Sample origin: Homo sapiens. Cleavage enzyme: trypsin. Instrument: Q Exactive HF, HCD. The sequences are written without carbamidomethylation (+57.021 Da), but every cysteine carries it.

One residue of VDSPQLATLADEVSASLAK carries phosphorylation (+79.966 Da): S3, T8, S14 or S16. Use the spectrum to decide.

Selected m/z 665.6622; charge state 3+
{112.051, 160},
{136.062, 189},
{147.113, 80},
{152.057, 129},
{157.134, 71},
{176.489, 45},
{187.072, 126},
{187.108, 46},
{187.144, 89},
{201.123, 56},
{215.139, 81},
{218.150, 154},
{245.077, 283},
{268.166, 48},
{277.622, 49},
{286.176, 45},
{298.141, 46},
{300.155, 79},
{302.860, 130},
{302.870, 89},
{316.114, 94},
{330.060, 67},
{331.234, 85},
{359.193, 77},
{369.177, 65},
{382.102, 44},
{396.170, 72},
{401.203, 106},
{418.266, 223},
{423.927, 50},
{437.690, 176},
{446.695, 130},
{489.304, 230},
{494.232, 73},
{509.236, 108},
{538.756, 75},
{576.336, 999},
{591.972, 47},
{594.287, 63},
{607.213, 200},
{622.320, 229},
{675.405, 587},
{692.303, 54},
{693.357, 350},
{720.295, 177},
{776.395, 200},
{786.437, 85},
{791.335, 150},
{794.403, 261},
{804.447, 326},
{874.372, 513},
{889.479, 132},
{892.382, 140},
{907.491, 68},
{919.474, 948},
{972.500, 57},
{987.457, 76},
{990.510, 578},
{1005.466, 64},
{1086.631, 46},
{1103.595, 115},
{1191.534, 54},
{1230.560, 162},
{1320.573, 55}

It is on S3, making the peptide VDS(ph)PQLATLADEVSASLAK. What is seen for b5 at 607.213, b6 at 720.295 and b7 at 791.335 fits S3 and does not fit T8. The assignment to S3 agrees with y6 at 576.336, y7 at 675.405 and y9 at 919.474, while the assignment to S14 does not. The signal assigned to y6 at 576.336, y7 at 675.405 and y9 at 919.474 is compatible with S3 and not with S16.

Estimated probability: 99%
Interpreted peaks:
| m/z | ion |
|---|---|
| 576.336 | y6 |
| 919.474 | y9 |
| 675.405 | y7 |
| 990.510 | y10 |
| 874.372 | b8-H2O |
| 693.357 | b7-H3PO4 |
| 804.447 | y8 |
| 245.077 | DE internal |
| 794.403 | b8-H3PO4 |
| 489.304 | y5 |
| 622.320 | b6-H3PO4 |
| 418.266 | y4 |
| 607.213 | b5 |
| 720.295 | b6 |
| 218.150 | y2 |
| 791.335 | b7 |
| 892.382 | b8 |
| 187.072 | AD internal |
| 1103.595 | y11 |
| 509.236 | b5-H3PO4 |
| 401.203 | TLAD internal |
| 316.114 | ADE internal |
| 187.144 | TL-CO internal |
| 786.437 | y8-H2O |
| 331.234 | y3 |
| 215.139 | TL internal |
| 147.113 | y1 |
| 300.155 | LAD internal |
| 359.193 | SASL internal |
| 987.457 | b9-H2O |
| 907.491 | b9-H3PO4 |
| 1005.466 | b9 |
| 972.500 | y10-H2O |
| 201.123 | y2-NH3 |
| 1320.573 | b12 |
| 692.303 | a6 |
| 1191.534 | b11 |
| 268.166 | LAT-H2O internal |
| 187.108 | a2 |
| 286.176 | LAT internal |
| 382.102 | b3 |